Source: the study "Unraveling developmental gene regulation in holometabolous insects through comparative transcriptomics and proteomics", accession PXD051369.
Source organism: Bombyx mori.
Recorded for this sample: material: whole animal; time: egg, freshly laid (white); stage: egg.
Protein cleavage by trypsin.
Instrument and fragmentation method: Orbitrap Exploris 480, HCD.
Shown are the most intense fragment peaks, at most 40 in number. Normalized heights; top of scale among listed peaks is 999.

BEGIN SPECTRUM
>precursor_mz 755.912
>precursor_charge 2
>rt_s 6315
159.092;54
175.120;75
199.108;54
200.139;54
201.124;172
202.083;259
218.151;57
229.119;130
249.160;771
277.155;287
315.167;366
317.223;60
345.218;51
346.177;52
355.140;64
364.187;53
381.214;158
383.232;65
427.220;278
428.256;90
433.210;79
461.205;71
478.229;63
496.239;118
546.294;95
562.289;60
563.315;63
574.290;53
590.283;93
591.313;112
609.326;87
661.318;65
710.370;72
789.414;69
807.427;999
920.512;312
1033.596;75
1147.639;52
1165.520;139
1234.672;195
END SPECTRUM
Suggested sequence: YLSNLLPTLDYAK
Estimated probability: 0.99
Other possibilities: n/a
Chemical formula: C71H111N15O21; Calculated mass: 1509.8079 Da; Backbone bonds with an ion: 10 of 12; Protein: Trifunctional enzyme subunit alpha, mitochondrial (692820, Q2F686); Protein positions: 423-435; Observed mass: 1509.809 Da; Residues the ladder does not order: Y1-L2, A12-K13
Fragment ions: 807.43 y7; 249.16 a2; 315.17 LSN internal; 920.51 y8; 277.16 b2; 427.22 PTLD internal; 202.08 SN internal; 1234.67 y11; 201.12 y2-NH3; 381.21 y3; 229.12 LD internal; 496.24 y4; 591.31 b5; 590.28 PTLDY internal; 609.33 y5; 1033.60 y9; 710.37 y6; 461.21 b4-NH3; 789.41 y7-H2O; 661.32 PTLDYA internal; 478.23 b4; 218.15 y2; 199.11 PT internal; 200.14 y2-H2O; 574.29 b5-NH3; 364.19 b3; 1147.64 y10; 346.18 b3-H2O